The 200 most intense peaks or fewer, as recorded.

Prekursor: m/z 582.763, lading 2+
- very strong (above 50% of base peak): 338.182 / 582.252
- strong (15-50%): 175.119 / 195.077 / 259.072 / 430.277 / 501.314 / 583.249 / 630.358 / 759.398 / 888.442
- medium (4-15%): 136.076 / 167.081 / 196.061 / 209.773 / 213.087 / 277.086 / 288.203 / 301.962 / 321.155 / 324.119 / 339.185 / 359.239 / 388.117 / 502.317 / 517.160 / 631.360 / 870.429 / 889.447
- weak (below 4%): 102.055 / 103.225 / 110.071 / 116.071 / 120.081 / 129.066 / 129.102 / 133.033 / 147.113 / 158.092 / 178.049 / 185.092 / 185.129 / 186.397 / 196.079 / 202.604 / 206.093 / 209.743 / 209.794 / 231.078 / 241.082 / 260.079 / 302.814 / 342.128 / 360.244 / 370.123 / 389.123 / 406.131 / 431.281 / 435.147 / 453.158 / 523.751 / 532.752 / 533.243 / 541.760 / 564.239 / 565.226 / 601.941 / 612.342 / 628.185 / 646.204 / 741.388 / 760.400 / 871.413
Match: EM[+15.9949]EEEAAALR, 0.99
Molecular formula: C46H77N13O20S
Explained intensity: 45%
Order not fixed by the main ion series: E1-M2
Labelled peaks:
175.12 y1
288.20 y2
359.24 y3
430.28 y4
501.31 y5
630.36 y6
759.40 y7
888.44 y8
277.09 b2
406.13 b3
158.09 y1-NH3
612.34 y6-H2O
741.39 y7-H2O
870.43 y8-H2O
871.41 y8-NH3
213.09 b2-CH4SO
259.07 b2-H2O
342.13 b3-CH4SO
388.12 b3-H2O
517.16 b4-H2O
646.20 b5-H2O
102.06 a1
185.13 int. AL
360.24 y3 isotope
389.12 b3-H2O isotope
431.28 y4 isotope
502.32 y5 isotope
631.36 y6 isotope
760.40 y7 isotope
889.45 y8 isotope

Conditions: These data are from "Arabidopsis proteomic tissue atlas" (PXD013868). Origin (species): Arabidopsis thaliana. Conditions of this sample: strain: Columbia-0; genotype: wild type. Protease for the digest: trypsin. Which instrument and fragmentation? Q Exactive HF and HCD.